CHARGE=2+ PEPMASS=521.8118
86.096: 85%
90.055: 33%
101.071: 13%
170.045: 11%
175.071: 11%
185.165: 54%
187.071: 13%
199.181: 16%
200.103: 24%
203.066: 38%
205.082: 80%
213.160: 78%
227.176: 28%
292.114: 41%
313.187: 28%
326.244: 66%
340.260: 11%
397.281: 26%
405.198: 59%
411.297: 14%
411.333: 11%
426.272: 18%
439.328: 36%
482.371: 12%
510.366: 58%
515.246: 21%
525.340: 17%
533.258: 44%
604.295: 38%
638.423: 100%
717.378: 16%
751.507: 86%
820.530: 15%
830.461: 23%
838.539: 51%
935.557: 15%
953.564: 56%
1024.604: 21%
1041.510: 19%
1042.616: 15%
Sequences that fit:
1. VLLLAQLSDA - 99%
Mods: none
Elemental formula: C47H83N11O15
Mass error: +2.0 ppm
Intensity explained: 93%
Cleavages seen: 8 of 9
Protein's organism: Homo sapiens
Order taken from the database: V1-L2
Matched peaks:
86.096: 85% <imm(L/I)>
90.055: 33% <y1>
101.071: 13% <imm(Q)>
170.045: 11% <n/a>
175.071: 11% <int(SD-CO)>
185.165: 54% <a2>
187.071: 13% <y2-H2O>
199.181: 16% <int(LL-CO)>
200.103: 24% <int(AQ)>
203.066: 38% <int(SD)>
205.082: 80% <y2>
213.160: 78% <b2>
227.176: 28% <int(LL)>
292.114: 41% <y3>
313.187: 28% <int(LAQ)>
326.244: 66% <b3>
340.260: 11% <int(LLL)>
397.281: 26% <n/a>
405.198: 59% <y4>
411.297: 14% <int(LLLA)>
411.333: 11% <a4>
426.272: 18% <int(LLAQ)>
439.328: 36% <b4>
482.371: 12% <a5>
510.366: 58% <b5>
515.246: 21% <y5-H2O>
525.340: 17% <n/a>
533.258: 44% <y5>
604.295: 38% <y6>
638.423: 100% <b6>
717.378: 16% <y7>
751.507: 86% <b7>
820.530: 15% <b8-H2O>
830.461: 23% <y8>
838.539: 51% <b8>
935.557: 15% <b9-H2O>
953.564: 56% <b9>
1024.604: 21% <n/a>
1041.510: 19% <n/a>
1042.616: 15% <precursor>

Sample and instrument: The analysed material came from Homo sapiens. The sample: run type: fraction series; strain: SK-N-MC expressing HLA-A*02:01; material: cells; health: Ewing sarcoma; treatment: untreated; extract: HLA class I peptides (bb7.2 immunoprecipitation); fraction: 3. The spectra come from peptides that were not subjected to protease digestion. Mass spectrometer: Orbitrap Fusion.